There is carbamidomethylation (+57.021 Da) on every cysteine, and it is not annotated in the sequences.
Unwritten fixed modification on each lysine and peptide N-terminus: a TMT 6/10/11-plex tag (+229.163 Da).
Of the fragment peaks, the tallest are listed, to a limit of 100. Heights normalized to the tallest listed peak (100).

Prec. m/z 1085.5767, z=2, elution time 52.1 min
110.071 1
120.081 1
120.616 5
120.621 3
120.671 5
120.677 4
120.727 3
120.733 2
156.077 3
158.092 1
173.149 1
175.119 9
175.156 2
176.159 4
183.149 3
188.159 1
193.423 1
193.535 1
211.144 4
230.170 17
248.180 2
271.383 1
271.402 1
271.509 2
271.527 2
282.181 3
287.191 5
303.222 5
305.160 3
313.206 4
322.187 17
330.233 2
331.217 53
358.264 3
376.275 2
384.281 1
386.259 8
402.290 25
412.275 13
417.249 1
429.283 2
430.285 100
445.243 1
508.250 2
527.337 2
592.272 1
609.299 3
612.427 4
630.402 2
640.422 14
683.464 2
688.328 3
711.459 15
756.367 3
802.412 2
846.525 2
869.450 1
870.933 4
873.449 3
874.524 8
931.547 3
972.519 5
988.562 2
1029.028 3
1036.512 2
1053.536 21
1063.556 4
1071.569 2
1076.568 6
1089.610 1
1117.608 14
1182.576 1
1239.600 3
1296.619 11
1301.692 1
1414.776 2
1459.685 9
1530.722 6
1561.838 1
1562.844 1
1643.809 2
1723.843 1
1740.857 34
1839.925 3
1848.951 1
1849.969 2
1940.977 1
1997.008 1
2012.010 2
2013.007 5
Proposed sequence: TVPLAYGGEPSLFTGEFR (0.99)
Precursor error: +3.7 ppm; Backbone bonds with an ion: 15 of 17; Order not fixed by the main ion series: P10-S11, G15-E16
Fragment annotation: 120.081 imm F, 158.092 y1-17, 175.119 y1, 183.149 int(PL-28), 211.144 int(PL), 230.170 tag ion, 282.181 int(PLA), 303.222 a1, 305.160 y2-17, 322.187 y2, 331.217 b1, 402.290 a2, 412.275 b2-18, 430.285 b2, 445.243 int(PLAY), 508.250 y4, 527.337 b3, 592.272 y5-17, 609.299 y5, 612.427 a4, 640.422 b4, 683.464 a5, 711.459 b5, 756.367 y6, 846.525 a6, 869.450 y7, 870.933 y16(2+), 874.524 b6, 931.547 b7, 988.562 b8, 1036.512 y9-17, 1053.536 y9, 1076.568 parent-18(2+), 1089.610 a9, 1117.608 b9, 1182.576 y10, 1239.600 y11, 1296.619 y12, 1301.692 b11, 1414.776 b12, 1459.685 y13, 1530.722 y14, 1561.838 b13, 1562.844 b13 M+1, 1643.809 y15, 1723.843 y16-17, 1740.857 y16, 1839.925 y17, 1848.951 b16, 1849.969 b16 M+1

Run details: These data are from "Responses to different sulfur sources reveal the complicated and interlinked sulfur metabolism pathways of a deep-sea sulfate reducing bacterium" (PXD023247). Sample organism: Oceanidesulfovibrio marinus. Conditions of this sample: run type: fraction series; strain: CS1; material: cells. Digest: trypsin. The measurements used Q Exactive Plus as the mass spectrometer and HCD for fragmentation.